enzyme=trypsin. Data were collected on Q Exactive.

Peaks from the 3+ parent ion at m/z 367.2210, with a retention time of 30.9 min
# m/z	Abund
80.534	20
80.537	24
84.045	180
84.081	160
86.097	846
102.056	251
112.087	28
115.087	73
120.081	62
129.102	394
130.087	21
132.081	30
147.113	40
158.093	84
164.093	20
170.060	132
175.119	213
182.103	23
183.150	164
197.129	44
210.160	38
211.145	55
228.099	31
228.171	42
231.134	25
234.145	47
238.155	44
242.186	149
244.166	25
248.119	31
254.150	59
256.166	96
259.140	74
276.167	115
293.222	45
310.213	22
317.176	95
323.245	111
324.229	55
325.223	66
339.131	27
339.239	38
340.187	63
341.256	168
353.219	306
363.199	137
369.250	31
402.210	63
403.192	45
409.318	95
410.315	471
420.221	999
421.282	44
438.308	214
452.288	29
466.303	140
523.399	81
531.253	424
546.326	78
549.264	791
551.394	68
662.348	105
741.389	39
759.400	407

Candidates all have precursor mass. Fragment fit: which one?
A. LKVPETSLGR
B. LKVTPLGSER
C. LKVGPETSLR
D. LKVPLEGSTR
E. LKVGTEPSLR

LKVPLEGSTR, candidate D.

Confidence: very strong, 99%
Matched peaks:
  420.221 y4
  86.097 imm L/I
  549.264 y5
  410.315 a4
  531.253 y5-H2O
  759.400 y7
  102.056 imm E
  438.308 b4
  175.119 y1
  84.045 imm E-H2O
  341.256 b3
  84.081 imm K-NH3
  242.186 b2
  363.199 y3
  276.167 y2
  323.245 b3-H2O
  662.348 y6
  158.093 y1-NH3
  523.399 a5
  259.140 y2-NH3
  551.394 b5
  325.223 int KVP
  402.210 y4-H2O
  340.187 int PLE
  324.229 b3-NH3
  211.145 b4-NH3^2+
  403.192 y4-NH3
  421.282 b4-NH3
  197.129 int VP
  228.171 int KV
  741.389 y7-H2O
  112.087 imm R-NH3
  182.103 y3^2+
  310.213 int VPL